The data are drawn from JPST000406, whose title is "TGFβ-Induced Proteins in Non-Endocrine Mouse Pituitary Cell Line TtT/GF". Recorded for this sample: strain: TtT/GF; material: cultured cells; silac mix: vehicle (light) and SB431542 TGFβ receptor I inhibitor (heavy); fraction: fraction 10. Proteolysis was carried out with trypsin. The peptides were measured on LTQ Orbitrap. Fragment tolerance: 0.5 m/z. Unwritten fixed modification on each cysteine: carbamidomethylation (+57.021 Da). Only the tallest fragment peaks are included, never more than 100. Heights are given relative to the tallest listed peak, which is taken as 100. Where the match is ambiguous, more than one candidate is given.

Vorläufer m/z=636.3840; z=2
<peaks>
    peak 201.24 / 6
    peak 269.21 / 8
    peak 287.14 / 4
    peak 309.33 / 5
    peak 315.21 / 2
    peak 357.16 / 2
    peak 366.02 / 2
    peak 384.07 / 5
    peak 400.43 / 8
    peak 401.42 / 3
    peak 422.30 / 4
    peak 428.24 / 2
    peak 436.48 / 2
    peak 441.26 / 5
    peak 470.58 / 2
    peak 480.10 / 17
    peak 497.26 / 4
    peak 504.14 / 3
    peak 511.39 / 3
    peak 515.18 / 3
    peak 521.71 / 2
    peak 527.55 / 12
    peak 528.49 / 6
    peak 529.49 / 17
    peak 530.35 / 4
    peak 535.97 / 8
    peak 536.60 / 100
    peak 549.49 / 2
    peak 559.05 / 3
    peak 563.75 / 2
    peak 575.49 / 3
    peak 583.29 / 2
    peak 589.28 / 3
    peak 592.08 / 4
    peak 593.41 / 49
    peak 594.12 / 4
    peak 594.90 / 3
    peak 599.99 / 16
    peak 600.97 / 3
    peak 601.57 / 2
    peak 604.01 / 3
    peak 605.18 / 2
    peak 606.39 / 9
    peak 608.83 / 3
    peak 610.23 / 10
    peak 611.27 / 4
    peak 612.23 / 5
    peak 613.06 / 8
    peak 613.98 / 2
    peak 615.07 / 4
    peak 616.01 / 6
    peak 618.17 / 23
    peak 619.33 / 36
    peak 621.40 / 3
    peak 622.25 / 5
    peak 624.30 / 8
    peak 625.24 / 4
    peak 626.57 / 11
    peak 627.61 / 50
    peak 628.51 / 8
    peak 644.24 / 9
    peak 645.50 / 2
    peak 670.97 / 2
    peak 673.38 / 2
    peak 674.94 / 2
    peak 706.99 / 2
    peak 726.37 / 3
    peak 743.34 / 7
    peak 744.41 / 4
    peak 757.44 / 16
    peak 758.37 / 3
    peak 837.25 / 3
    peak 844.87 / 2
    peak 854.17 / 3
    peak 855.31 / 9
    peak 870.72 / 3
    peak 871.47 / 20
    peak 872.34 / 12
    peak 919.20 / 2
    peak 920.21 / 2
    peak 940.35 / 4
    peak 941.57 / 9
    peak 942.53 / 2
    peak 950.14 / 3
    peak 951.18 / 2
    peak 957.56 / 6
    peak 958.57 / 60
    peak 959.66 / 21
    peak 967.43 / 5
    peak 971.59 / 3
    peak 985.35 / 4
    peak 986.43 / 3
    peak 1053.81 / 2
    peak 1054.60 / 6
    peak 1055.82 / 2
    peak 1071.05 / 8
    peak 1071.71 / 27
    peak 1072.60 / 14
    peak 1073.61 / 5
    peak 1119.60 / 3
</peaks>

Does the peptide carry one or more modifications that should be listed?
Yes, report a heavy SILAC label on K10 and a heavy SILAC label on K11.

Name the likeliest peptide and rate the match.
- SLLSNLDEIK(+6.02)K(+6.02) (99%)

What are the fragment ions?
287.14 y2, 400.43 y3, 529.49 y4, 644.24 y5, 757.44 y6, 871.47 y7, 958.57 y8, 480.10 y8++, 1071.71 y9, 536.60 y9++, 201.24 b2, 515.18 b5, 743.34 b7, 985.35 b9, 1119.60 b10, 269.21 y2-H2O, 511.39 y4-H2O, 941.57 y8-NH3, 1054.60 y9-NH3, 527.55 y9-H2O++, 497.26 b5-H2O, 610.23 b6-H2O, 726.37 b7-NH3, 855.31 b8-NH3, 967.43 b9-H2O, 627.61 parent-H2O++, 530.35 y4 isotope, 744.41 b7 isotope, 758.37 y6 isotope, 942.53 y8-NH3 isotope, 959.66 y8 isotope, 986.43 b9 isotope, 1072.60 y9 isotope

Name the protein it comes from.
Programmed cell death 6-interacting protein (Pdcd6ip, Q9WU78), residues 554 to 564.

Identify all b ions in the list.
b2, b5, b7, b9 and b10.

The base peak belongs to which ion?
The peak at m/z 536.60 comes from y9++, that is, the last 9 residues (LSNLDEIKK), charge 2+.

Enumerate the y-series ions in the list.
y2, y3, y4, y5, y6, y7, y8 and y9.